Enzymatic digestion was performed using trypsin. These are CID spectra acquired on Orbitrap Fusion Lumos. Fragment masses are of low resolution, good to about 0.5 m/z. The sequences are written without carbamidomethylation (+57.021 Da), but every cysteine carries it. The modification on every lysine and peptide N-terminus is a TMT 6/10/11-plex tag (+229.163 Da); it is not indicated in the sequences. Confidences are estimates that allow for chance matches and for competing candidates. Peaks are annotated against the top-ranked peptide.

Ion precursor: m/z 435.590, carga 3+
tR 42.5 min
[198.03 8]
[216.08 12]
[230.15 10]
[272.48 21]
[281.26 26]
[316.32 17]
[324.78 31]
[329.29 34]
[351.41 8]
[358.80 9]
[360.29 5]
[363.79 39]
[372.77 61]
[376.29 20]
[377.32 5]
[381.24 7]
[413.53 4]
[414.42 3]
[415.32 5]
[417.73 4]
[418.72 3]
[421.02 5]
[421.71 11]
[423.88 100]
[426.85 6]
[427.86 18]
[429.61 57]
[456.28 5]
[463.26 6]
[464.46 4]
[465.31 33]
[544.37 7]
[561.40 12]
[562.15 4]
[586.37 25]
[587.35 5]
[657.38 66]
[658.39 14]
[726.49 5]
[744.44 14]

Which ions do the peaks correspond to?
- y3 2+, 281.26
- y4 2+, 324.78
- b5 2+, 329.29
- y5-H2O 2+, 351.41
- y5 2+, 360.29
- b6-H2O 2+, 363.79
- b6 2+, 372.77
- y1, 376.29
- y1 M+1, 377.32
- b7-H2O 2+, 427.86
- precursor-H2O 3+, 429.61
- b8-H2O 2+, 456.28
- b8 2+, 465.31
- y3-NH3, 544.37
- y3, 561.40
- b4, 586.37
- b4 M+1, 587.35
- b5, 657.38
- b5 M+1, 658.39
- b6-H2O, 726.49
- b6, 744.44

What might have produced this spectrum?
1. IDGAASQGK - 98%